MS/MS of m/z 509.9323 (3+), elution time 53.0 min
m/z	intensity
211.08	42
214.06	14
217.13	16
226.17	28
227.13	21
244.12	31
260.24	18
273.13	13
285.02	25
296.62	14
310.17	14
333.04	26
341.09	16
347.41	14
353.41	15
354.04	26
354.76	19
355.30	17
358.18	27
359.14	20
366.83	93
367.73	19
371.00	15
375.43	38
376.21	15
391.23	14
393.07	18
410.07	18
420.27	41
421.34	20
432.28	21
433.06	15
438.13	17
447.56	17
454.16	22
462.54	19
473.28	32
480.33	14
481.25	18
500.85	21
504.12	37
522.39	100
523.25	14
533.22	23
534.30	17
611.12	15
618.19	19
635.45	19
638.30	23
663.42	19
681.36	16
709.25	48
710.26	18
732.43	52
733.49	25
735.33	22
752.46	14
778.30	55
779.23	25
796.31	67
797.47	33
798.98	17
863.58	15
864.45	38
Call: GQSHVEASPLFDKL
Probability correct: 99%
Modifications: none | Molecular formula: C68H106N18O22 | Monoisotopic mass: 1526.7729 Da | Observed mass: 1526.775 Da
Fragment ions:
y2 +KL	260.24
y3 +D	375.43
y4 +F	522.39
y5 +L	635.45
y6 +P	732.43
y6 2+	366.83
b3 +GQS	273.13
b6 +HVE	638.30
b7 +A	709.25
b7 2+	355.30
b8 +S	796.31
b9 2+ +P	447.56
b4 or y7 2+	410.07
y4 13C	523.25
b7 13C	710.26
y6 13C	733.49
b8 13C	797.47

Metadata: Sample: Arabidopsis thaliana. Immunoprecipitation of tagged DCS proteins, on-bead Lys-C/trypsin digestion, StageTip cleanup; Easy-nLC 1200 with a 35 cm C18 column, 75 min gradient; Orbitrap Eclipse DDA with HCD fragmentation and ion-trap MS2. Recorded for this sample: genotype: DCS5 overexpression (YFP tag); treatment: immunoprecipitation bait DCS5 (YFP tag). The enzyme used for digestion was trypsin. The fragmentation method was HCD. Low-resolution MS/MS; allow 0.5 m/z on fragment masses.